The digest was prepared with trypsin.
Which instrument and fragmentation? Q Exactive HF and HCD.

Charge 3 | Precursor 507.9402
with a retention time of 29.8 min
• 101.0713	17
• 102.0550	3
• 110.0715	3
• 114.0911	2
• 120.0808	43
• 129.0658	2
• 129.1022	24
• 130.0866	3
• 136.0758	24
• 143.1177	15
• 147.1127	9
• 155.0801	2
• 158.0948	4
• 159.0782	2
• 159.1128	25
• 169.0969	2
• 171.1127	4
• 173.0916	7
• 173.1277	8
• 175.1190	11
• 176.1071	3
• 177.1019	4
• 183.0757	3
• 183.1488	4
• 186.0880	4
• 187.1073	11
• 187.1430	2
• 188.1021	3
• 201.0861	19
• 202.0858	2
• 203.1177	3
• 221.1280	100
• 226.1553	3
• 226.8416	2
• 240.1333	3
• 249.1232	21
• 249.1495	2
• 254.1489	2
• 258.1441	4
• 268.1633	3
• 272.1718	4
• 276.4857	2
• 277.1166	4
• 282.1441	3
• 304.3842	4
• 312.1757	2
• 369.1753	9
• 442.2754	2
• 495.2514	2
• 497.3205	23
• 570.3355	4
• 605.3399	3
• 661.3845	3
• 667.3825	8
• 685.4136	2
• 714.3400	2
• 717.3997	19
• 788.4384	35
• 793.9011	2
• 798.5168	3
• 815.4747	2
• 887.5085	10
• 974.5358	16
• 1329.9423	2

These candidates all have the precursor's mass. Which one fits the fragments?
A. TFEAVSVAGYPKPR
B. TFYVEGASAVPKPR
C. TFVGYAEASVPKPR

TFEAVSVAGYPKPR, option A. Matched b and y ions by option: 8 for A, 4 for B and 4 for C.

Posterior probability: 99%
Explained peaks: 175.1190 [y1], 272.1718 [y2], 497.3205 [y4], 717.3997 [y6], 788.4384 [y7], 887.5085 [y8], 974.5358 [y9], 249.1232 [b2], 158.0948 [y1-NH3], 221.1280 [a2], 101.0713 [internal AG-CO], 129.0658 [internal AG], 143.1177 [internal AV-CO], 159.1128 [internal VS-CO], 169.0969 [internal VS-H2O], 171.1127 [internal AV], 173.0916 [internal EA-CO], 183.0757 [internal EA-H2O], 187.1073 [internal VS], 201.0861 [internal EA], 226.1553 [internal PK], 240.1333 [internal AVS-H2O], 258.1441 [internal AVS], 277.1166 [internal FE], 102.0550 [E immonium], 120.0808 [F immonium], 136.0758 [Y immonium]